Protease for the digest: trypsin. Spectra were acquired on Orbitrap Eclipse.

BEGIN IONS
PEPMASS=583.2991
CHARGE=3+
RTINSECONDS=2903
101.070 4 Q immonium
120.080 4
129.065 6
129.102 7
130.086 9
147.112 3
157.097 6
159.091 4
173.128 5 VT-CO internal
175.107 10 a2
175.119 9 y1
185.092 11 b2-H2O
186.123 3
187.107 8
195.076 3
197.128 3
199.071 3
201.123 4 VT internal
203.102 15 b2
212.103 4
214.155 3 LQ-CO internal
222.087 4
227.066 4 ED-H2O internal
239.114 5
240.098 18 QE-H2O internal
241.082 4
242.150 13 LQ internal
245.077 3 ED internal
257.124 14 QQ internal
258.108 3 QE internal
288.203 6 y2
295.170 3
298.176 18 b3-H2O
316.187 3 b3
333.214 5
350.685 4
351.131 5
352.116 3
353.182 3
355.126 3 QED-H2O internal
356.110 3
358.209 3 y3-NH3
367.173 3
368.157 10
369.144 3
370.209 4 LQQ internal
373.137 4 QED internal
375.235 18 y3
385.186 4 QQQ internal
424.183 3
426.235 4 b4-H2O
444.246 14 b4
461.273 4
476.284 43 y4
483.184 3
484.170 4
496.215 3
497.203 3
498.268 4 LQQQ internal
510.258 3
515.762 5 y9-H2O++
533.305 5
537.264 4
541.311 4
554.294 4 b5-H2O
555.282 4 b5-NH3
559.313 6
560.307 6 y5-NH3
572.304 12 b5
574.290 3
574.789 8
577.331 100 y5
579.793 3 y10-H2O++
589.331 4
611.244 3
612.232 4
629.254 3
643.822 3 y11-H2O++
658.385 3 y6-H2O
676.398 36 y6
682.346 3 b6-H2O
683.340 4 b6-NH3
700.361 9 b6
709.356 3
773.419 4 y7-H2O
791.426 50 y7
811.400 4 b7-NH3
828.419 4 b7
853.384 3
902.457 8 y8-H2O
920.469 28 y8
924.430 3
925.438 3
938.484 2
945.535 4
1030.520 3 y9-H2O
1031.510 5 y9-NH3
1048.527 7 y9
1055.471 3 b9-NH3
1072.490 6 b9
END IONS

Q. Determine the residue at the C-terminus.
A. R, arginine.

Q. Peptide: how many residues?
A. 15 residues.

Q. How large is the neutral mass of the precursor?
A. From (m/z − 1.00728) × 3 we get 1746.875 Da.

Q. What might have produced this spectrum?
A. TTLQQQQEDVTTSLR
Conf.: very strong, 99%
Lower-ranked matches: none

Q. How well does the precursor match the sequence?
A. The theoretical m/z is 583.2989, which gives an error of +0.4 ppm.

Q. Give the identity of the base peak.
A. The peak at m/z 577.331 belongs to y5, i.e. the last 5 residues (TTSLR), charge 1+.

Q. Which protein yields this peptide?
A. Uncharacterized protein (KIW84_014266, A0A9D5BMI9, Pisum sativum), residues 122 to 136.